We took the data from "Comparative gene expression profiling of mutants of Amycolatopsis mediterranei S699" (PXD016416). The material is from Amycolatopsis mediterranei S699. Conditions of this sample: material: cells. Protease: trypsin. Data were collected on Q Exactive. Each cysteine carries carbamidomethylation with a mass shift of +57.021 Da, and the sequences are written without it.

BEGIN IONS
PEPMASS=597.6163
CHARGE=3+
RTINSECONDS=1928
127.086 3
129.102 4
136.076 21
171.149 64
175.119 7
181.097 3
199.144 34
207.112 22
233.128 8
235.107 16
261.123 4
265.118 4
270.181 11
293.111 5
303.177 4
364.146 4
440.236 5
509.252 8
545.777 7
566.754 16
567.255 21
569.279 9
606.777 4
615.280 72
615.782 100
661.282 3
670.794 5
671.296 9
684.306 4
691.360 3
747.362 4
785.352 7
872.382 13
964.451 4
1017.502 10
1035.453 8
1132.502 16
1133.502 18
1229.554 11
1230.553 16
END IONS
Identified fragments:
| m/z | ion |
|---|---|
| 136.076 | Imm-Y |
| 171.149 | a2 |
| 175.119 | y1 |
| 199.144 | b2 |
| 207.112 | internal-AY-CO |
| 233.128 | internal-PY-CO |
| 235.107 | internal-AY |
| 261.123 | internal-PY |
| 265.118 | internal-YE-CO |
| 270.181 | b3 |
| 293.111 | internal-YE |
| 303.177 | y2 |
| 440.236 | y3 |
| 566.754 | y9²⁺ |
| 567.255 | y9²⁺ 13C |
| 569.279 | y4 |
| 615.280 | y10²⁺ |
| 615.782 | y10²⁺ 13C |
| 661.282 | internal-PPYSTD |
| 670.794 | y11-H2O²⁺ |
| 684.306 | y5 |
| 785.352 | y6 |
| 872.382 | y7 |
| 1035.453 | y8 |
| 1132.502 | y9 |
| 1133.502 | y9 13C |
| 1229.554 | y10 |
| 1230.553 | y10 13C |
Possible peptides:
1. VVAYEPPYSTDEHQR [99%]
Mods: none; Formula: C79H115N21O27; Precursor mass error: -0.0 ppm; Cleavages seen: 12 of 14; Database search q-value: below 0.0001; Source protein: Alpha/beta hydrolase (RAM_08885, A0A9R0NTE4); Organism: Amycolatopsis mediterranei